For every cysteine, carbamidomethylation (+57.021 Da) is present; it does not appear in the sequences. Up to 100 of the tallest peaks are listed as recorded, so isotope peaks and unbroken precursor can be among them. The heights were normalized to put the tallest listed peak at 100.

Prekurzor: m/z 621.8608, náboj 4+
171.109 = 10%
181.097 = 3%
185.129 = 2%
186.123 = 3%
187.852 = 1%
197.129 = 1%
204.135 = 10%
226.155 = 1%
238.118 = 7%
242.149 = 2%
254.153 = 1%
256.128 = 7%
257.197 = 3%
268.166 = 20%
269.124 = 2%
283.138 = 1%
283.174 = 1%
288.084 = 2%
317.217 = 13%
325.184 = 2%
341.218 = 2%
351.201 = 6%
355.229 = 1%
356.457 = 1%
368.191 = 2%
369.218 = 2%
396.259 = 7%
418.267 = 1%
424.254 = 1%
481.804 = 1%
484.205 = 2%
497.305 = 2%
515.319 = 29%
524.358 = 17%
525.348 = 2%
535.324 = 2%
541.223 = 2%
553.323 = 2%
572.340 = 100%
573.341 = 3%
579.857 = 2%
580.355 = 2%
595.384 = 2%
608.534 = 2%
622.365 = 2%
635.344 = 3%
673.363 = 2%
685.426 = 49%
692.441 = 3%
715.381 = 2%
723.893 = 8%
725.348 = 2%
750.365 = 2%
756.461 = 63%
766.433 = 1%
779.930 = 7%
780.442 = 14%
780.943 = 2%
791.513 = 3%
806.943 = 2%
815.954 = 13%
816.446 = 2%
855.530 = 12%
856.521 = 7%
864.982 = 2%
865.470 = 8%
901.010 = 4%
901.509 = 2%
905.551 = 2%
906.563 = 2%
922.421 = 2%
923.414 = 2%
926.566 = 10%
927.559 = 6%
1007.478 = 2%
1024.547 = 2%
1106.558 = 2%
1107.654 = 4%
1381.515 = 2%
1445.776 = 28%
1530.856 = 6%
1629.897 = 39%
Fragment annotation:
| m/z | ion |
|---|---|
| 204.14 | y2+ |
| 317.22 | y3+ |
| 418.27 | y4+ |
| 515.32 | y5+ |
| 572.34 | y6+ |
| 685.43 | y7+ |
| 756.46 | y8+ |
| 855.53 | y9+ |
| 926.57 | y10+ |
| 257.20 | b2+ |
| 524.36 | b5+ |
| 692.44 | b7+ |
| 791.51 | b8+ |
| 396.26 | b8++ |
| 905.55 | b10+ |
| 579.86 | b13++ |
| 1445.78 | b16+ |
| 779.93 | b17++ |
| 1629.90 | b18+ |
| 864.98 | b19++ |
| 186.12 | y2-H2O+ |
| 497.31 | y5-H2O+ |
| 806.94 | b18-NH3++ |
| 185.13 | internal-LA |
| 197.13 | internal-VP |
| 226.16 | internal-KP |
| 238.12 | internal-GPT-H2O |
| 242.15 | internal-GLA |
| 256.13 | internal-GPT |
| 268.17 | internal-PAV |
| 269.12 | internal-GGPG |
| 288.08 | internal-DDG |
| 325.18 | internal-PAVG |
| 341.22 | internal-GLAV |
| 484.21 | internal-PGVDD |
| 535.32 | internal-PAVPAV |
| 541.22 | internal-PGVDDG |
| 573.34 | y6+ isotope |
Likeliest peptide: KKPAVPAVGGPGVDDGLAVALGPTLGK
Reliability: confident, 99%
Mods: none
Elemental formula: C112H190N30O33
Theoretical neutral mass: 2483.4112 Da
Precursor error: +1.2 ppm
Share of listed intensity explained: 76%
Species: Sordaria macrospora
Precursor neutral mass: 2483.414 Da
Order not shown by the fragments: P3-V5, P6-A7, P11-V13, D14-G16, G26-K27

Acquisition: The analysed material came from Sordaria macrospora. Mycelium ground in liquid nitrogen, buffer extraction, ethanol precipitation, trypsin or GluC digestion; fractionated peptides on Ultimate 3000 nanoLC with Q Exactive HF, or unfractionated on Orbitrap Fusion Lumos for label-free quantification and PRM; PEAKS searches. Sample details: strain: R19027 (wild type); genotype: wild type; genome: PRJNA391581; material: mycelium; time: 7 days; medium: BMM liquid medium; method: trypsin digestion, pH 8. Digestion protease: trypsin.